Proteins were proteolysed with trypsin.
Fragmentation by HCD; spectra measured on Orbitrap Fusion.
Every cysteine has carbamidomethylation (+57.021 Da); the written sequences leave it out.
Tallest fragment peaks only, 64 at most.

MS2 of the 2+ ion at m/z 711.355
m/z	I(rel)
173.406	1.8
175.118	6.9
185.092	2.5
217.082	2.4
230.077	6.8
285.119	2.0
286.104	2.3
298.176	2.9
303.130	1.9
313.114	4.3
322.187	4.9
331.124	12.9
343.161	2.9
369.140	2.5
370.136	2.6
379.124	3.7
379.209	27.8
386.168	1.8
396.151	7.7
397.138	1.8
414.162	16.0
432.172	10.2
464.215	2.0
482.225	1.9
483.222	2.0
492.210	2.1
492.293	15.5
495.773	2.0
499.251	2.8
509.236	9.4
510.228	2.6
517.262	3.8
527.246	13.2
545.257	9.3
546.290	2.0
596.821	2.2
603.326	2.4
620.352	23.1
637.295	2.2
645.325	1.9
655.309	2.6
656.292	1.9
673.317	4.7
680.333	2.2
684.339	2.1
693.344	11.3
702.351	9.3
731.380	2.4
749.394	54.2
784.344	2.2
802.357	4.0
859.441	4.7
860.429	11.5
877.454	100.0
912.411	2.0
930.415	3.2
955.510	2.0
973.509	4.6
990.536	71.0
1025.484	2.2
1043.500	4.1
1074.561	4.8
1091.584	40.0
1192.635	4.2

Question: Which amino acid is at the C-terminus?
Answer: That is arginine (R).

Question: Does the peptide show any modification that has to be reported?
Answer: No reportable modification.

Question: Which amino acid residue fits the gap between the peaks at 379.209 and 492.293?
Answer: The gap equals 113.084 and corresponds to leucine or isoleucine (L/I), which has a residue mass of 113.084.

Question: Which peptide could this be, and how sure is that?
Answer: GGDTTLQEQLGFR
Est. probability: 99%
Could also be: none

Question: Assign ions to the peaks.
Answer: 175.118 = y1, 217.082 = internal DT, 230.077 = b3, 303.130 = a4, 313.114 = b4-H2O, 322.187 = y2, 331.124 = b4, 379.209 = y3, 386.168 = internal QEQ, 414.162 = b5-H2O, 432.172 = b5, 492.293 = y4, 495.773 = y8++, 499.251 = internal LQEQ, 517.262 = a6, 527.246 = b6-H2O, 545.257 = b6, 596.821 = y10++, 603.326 = y5-NH3, 620.352 = y5, 645.325 = y11-H2O++, 655.309 = b7-H2O, 656.292 = b7-NH3, 673.317 = b7, 702.351 = precursor-H2O++, 731.380 = y6-H2O, 749.394 = y6, 784.344 = b8-H2O, 802.357 = b8, 859.441 = y7-H2O, 860.429 = y7-NH3, 877.454 = y7, 912.411 = b9-H2O, 930.415 = b9, 973.509 = y8-NH3, 990.536 = y8, 1025.484 = b10-H2O, 1043.500 = b10, 1074.561 = y9-NH3, 1091.584 = y9, 1192.635 = y10

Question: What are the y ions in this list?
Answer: y1, y2, y3, y4, y5, y6, y7, y8, y9 and y10.

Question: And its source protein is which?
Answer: dTDP-glucose 4,6-dehydratase (rfbB, A0A0D8FUD2), residues 295 to 307.

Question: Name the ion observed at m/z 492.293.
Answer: m/z 492.293 corresponds to y4, i.e. the last 4 residues (LGFR), charge 1+.

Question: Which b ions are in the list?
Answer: b3, b4, b5, b6, b7, b8, b9 and b10.